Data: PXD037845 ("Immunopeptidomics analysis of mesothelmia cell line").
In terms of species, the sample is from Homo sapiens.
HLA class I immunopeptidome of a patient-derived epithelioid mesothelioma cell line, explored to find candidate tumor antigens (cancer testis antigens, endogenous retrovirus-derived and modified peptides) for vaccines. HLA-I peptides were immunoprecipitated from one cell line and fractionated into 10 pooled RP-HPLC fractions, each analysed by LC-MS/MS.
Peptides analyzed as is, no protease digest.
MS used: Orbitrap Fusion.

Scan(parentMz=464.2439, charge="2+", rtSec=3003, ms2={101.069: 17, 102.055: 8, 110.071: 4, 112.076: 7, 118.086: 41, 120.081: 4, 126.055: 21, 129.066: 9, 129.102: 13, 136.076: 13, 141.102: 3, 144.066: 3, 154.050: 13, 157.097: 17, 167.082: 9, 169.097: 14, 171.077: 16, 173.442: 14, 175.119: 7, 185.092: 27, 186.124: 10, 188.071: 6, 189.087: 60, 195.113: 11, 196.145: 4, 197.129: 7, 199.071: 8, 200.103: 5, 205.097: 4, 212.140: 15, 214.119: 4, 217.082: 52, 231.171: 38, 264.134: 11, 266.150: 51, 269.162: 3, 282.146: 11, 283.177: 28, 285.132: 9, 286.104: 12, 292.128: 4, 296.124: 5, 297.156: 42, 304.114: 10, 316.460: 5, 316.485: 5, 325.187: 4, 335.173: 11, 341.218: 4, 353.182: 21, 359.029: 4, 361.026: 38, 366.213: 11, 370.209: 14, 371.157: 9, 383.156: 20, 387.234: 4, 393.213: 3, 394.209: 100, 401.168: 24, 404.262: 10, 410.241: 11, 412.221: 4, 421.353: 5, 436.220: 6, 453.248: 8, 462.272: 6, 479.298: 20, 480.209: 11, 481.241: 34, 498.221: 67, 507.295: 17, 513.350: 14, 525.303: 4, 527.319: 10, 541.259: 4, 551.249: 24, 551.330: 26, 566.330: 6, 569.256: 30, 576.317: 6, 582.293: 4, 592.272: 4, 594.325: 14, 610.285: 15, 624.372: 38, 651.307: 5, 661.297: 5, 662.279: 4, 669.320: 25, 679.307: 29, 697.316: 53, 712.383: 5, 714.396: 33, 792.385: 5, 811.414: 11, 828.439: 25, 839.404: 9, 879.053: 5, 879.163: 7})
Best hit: SESPPAQLV
Assignment confidence: almost certain, 99%
Modifications: none; Theoretical neutral mass: 926.4709 Da; Measured neutral mass: 926.473 Da
Fragment matches: 102.055 (imm(E)); 118.086 (y1); 189.087 (a2); 199.071 (b2-H2O); 217.082 (b2); 231.171 (y2); 264.134 (SPP-H2O internal); 266.150 (PPA internal); 282.146 (SPP internal); 286.104 (b3-H2O); 297.156 (PAQ internal); 304.114 (b3); 341.218 (y3-H2O); 353.182 (SPPA internal); 383.156 (b4-H2O); 394.209 (PPAQ internal); 401.168 (b4); 410.241 (PAQL internal); 480.209 (b5-H2O); 498.221 (b5); 507.295 (PPAQL internal); 527.319 (y5); 541.259 (a6); 551.249 (b6-H2O); 569.256 (b6); 624.372 (y6); 669.320 (a7); 679.307 (b7-H2O); 697.316 (b7); 792.385 (b8-H2O)